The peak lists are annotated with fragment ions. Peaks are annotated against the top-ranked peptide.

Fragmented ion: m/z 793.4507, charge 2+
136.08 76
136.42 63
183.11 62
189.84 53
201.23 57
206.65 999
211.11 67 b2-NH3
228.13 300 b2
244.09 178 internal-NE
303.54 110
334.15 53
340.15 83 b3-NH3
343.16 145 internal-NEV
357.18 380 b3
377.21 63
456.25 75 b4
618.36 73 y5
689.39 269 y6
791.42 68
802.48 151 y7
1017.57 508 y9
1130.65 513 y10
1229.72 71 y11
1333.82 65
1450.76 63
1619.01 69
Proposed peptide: LNEVLSQIALQTTR [99%]
Elemental formula: C68H120N20O23
Calculated mass: 1584.8835 Da
Precursor mass error: +2.1 ppm
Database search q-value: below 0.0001
From protein: DUF2067 domain-containing protein (PF0051, Q8U4N0)
Residues: 133-146
Protein's organism: Pyrococcus furiosus
Observed mass: 1584.887 Da

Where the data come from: The sample was prepared from Pyrococcus furiosus. Structure-function study of archaeal RNA polymerase and Spt4/5 in Pyrococcus furiosus. Affinity purification-mass spectrometry compared His-tagged RNA polymerase (rpoD-tagged strain) pulldowns with a His-tag-only control strain to identify interacting proteins, four replicates each. Recorded for this sample: material: His-tag affinity eluate from cell lysate; genotype: His-tagged rpoD (RNA polymerase subunit D); treatment: pulldown bait: His-tagged RNA polymerase; time: 12 hours growth; medium: half-strength SME with yeast extract, peptone, pyruvate; setting: 95 °C, anaerobic. The enzyme used for digestion was trypsin. The peptides were measured on Q Exactive HF.